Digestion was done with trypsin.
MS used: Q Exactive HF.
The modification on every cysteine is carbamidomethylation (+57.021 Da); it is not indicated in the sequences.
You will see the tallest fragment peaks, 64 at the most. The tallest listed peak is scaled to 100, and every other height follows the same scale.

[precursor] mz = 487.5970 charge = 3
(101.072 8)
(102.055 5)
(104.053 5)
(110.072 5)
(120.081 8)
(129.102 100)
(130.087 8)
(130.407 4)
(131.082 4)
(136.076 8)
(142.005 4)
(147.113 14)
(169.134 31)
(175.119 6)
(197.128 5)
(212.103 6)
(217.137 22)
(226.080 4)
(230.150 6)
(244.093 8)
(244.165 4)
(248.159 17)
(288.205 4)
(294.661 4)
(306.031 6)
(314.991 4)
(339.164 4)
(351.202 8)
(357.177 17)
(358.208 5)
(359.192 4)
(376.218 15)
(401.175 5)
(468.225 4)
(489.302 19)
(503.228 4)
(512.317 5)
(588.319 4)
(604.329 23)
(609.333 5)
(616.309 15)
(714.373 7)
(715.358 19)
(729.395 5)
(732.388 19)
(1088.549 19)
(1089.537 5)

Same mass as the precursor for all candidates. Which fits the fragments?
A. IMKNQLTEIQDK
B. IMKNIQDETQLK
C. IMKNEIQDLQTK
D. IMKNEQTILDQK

C fits best. Ion matches (b and y): 2 for A, 3 for B, 9 for C and 3 for D.

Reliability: 0.99
Marked peaks: Imm-Q 101.072, Imm-E 102.055, Imm-M 104.053, y1-H2O 129.102, y1-NH3 130.087, y1 147.113, a2 217.137, internal NE-H2O 226.080, y2-H2O 230.150, internal NE 244.093, y2 248.159, internal NEI-H2O 339.164, internal NEI 357.177, y3-H2O 358.208, y3-NH3 359.192, y3 376.218, y4 489.302, internal MKNE 503.228, a5 588.319, y5 604.329, b5 616.309, y6-H2O 714.373, y6-NH3 715.358, b6 729.395, y6 732.388, y9 1088.549